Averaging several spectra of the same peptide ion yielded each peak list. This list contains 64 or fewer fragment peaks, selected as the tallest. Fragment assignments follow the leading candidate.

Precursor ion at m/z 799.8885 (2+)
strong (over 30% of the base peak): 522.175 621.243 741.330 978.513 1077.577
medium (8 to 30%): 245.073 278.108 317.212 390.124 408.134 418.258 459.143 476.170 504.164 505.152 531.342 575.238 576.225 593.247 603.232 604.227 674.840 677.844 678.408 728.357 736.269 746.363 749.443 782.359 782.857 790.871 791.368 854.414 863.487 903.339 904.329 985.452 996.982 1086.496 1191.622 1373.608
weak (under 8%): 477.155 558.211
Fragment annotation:
ion	m/z
y(3)	317.212
y(4)	418.258
y(5)	531.342
y(6)	678.408
y(7)	749.443
y(8)	863.487
y(9)	978.513
y(10)	1077.577
y(11)	1191.622
y(12) 2+	677.844
b(2)	245.073
b(3)	408.134
b(4)	522.175
b(5)	621.243
b(6)	736.269
b(3)-H2O	390.124
b(4)-H2O	504.164
b(4)-NH3	505.152
b(5)-H2O	603.232
b(8)-H2O	903.339
a(5)	593.247
precursor-H2O 2+	790.871
precursor-NH3 2+	791.368
YN internal	278.108
b(5)-H2O 13C	604.227
Ranking:
* EDYNVDNAFLTVAK: very high
Modifications: none | Formula: C71H107N17O25 | Theoretical neutral mass: 1597.7624 Da | Matched intensity: 68% | Backbone bonds with an ion: 10 of 13

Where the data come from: The biological source of the sample is Zea mays. For these spectra the fragmentation method was CID.